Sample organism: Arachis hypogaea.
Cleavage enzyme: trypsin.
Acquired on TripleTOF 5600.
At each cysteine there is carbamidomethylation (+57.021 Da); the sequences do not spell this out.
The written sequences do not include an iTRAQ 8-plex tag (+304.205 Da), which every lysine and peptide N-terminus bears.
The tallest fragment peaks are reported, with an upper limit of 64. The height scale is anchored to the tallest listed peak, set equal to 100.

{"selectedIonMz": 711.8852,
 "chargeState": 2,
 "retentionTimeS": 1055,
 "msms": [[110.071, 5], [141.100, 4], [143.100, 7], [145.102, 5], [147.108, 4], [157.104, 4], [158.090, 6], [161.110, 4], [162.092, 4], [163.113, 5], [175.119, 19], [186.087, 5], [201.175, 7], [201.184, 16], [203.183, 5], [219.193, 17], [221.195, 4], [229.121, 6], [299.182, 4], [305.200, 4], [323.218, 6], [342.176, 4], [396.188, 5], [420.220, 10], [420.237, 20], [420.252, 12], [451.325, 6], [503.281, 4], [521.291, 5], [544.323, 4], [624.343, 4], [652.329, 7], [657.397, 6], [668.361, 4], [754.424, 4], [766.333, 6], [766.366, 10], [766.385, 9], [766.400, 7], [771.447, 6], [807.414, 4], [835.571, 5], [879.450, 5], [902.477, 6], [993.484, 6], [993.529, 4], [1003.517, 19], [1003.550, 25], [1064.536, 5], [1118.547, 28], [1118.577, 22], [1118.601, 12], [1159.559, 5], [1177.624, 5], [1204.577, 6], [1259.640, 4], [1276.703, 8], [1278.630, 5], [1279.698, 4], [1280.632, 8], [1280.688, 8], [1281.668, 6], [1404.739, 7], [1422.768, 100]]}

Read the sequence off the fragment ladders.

With m/z 711.8852 and charge 2+, the precursor has a neutral mass of 1421.756 Da.

y ladder as read from the C-terminus, with water plus a proton (19.018) as the base:
y1 175.119: +156.101 = R
y? 544.323: +369.204 = a gap that this step does not resolve
y? 657.397: +113.074 = L/I
y? 771.447: +114.050 = N
y? 902.477: +131.030 = M
Spacing between the final y ion and MH+: 520.29 = tentatively D + T, or E + S, after taking off the terminal +304.21, order unknown

The b-ion series, read from the N-terminus, with a start of 1.007 (one proton):
b1 420.237: +419.230 = D with the terminal +304.21
b2 521.291: +101.054 = T
b3 652.329: +131.038 = M
b4 766.366: +114.037 = N
b5 879.450: +113.084 = L/I
b6 993.484: +114.034 = N
b7 1064.536: +71.052 = A
b8 1177.624: +113.088 = L/I
Taking water and the last b ion from MH+ leaves 227.13 = tentatively A + R, or L/I + N, or Q + V, order unknown

Between the cleavages of b 1177.624 and y 175.119, by the precursor mass: 71.03 = A

The peptide comes out as DTMNINALAR, calculated mass 1421.760 Da. The mass differences alone cannot distinguish L from I.

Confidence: 99%
Identified fragments: 175.12 y1 +R; 544.32 y5; 657.40 y6 +I; 771.45 y7 +N; 902.48 y8 +M; 1003.55 y9 +T; 420.24 b1 +D; 521.29 b2 +T; 652.33 b3 +M; 766.37 b4 +N; 879.45 b5 +I; 993.48 b6 +N; 1064.54 b7 +A; 1177.62 b8 +L; 158.09 y1-NH3; 754.42 y7-NH3; 503.28 b2-H2O; 624.34 a3; 1422.77 precursor; 342.18 int(NIN)